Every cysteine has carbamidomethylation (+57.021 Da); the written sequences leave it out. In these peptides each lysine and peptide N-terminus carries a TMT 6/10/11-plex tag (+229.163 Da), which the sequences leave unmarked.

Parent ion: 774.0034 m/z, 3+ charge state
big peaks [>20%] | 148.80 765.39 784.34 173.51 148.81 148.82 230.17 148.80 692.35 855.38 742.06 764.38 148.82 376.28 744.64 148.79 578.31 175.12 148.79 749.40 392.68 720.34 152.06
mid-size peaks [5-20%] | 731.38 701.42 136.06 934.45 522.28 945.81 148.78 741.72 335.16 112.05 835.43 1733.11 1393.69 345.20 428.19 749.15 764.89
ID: EYM[Oxidation]DACGEANNQNFQQR, probability 90%
Modifications: oxidation on M3
Calculated mass: 2318.9847 Da
Precursor error: +1.6 ppm
Explained intensity: 24%
Cleavages seen: 7 of 16
Protein match: Zinc finger CCHC domain-containing protein 8 (ZCCHC8, Q6NZY4)
Residues: 257-273
Observed mass: 2318.988 Da
Order not fixed by the main ion series: E1-Y2, M3-D4, C6-N10, N11-Q12, F14-Q16
Fragment assignments:
* 175.12 = y1
* 230.17 = whole tag
* 522.28 = b2
* 578.31 = y4
* 692.35 = y5
* 720.34 = b4-CH4SO
* 784.34 = b4
* 855.38 = b5
* 934.45 = y7

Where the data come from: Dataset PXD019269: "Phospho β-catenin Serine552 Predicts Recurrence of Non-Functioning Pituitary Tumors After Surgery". The origin of the sample is Homo sapiens. Digestion enzyme: trypsin. Instrument: LTQ Orbitrap (fragmentation by HCD).